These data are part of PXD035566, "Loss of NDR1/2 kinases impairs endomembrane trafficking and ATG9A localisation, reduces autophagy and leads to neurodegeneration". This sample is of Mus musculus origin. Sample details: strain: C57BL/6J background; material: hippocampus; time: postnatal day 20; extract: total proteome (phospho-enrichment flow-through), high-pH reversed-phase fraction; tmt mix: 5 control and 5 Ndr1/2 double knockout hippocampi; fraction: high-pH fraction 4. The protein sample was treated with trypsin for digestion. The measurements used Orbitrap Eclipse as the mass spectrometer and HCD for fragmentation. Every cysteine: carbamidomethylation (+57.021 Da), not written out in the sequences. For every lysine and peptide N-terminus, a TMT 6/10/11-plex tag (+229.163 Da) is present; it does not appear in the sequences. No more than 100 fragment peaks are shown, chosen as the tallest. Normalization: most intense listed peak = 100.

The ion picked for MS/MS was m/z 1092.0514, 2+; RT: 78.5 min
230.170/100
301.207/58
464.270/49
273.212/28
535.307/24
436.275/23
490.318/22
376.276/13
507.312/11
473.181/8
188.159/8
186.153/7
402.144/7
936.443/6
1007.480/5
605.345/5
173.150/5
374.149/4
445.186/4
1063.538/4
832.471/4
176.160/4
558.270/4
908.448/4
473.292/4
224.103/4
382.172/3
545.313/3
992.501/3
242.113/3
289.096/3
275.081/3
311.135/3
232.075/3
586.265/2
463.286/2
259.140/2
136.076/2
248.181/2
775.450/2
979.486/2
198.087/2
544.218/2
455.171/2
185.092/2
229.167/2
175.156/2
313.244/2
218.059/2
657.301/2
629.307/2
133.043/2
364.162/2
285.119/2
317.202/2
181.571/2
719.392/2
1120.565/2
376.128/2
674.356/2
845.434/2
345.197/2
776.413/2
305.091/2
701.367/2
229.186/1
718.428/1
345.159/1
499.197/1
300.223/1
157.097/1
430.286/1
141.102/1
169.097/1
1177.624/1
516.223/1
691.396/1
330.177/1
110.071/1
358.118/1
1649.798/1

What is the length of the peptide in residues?
It has 17 residues.

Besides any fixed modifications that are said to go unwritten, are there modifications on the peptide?
No modification to report.

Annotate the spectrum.
376.276 y_1 +K; 490.318 y_2 +N; 605.345 y_3 +D; 718.428 y_4 +L; 775.450 y_5 +G; 832.471 y_6 +G; 992.501 y_7 +C; 1063.538 y_8 +A; 301.207 b_1 +A; 464.270 b_2 +Y; 535.307 b_3 +A; 719.392 b_5 +PS; 776.413 b_6 +G; 936.443 b_7 +C; 1007.480 b_8 +A; 1120.565 b_9 +I; 473.292 y_2-NH3; 273.212 a_1; 436.275 a_2; 507.312 a_3; 691.396 a_5; 908.448 a_7; 979.486 a_8; 141.102 internal AP-CO; 157.097 internal PS-CO; 169.097 internal AP; 185.092 internal PS; 218.059 internal GC; 224.103 internal PSG-H2O; 232.075 internal CA; 242.113 internal PSG; 275.081 internal CGG; 289.096 internal GCA; 305.091 internal SGC; 345.159 internal CAI; 376.128 internal SGCA; 402.144 internal PSGC; 473.181 internal PSGCA; 586.265 internal PSGCAI; 133.043 immonium C(cam); 136.076 immonium Y; 230.170 tag ion

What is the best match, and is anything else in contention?
AYAPSGCAIACGGLDNK (99%)

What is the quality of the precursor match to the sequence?
The calculated m/z equals 1092.0531; accordingly, the error equals -1.6 ppm.

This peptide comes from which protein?
Guanine nucleotide-binding protein subunit beta-5 (Gnb5, P62881), residues 154 to 170.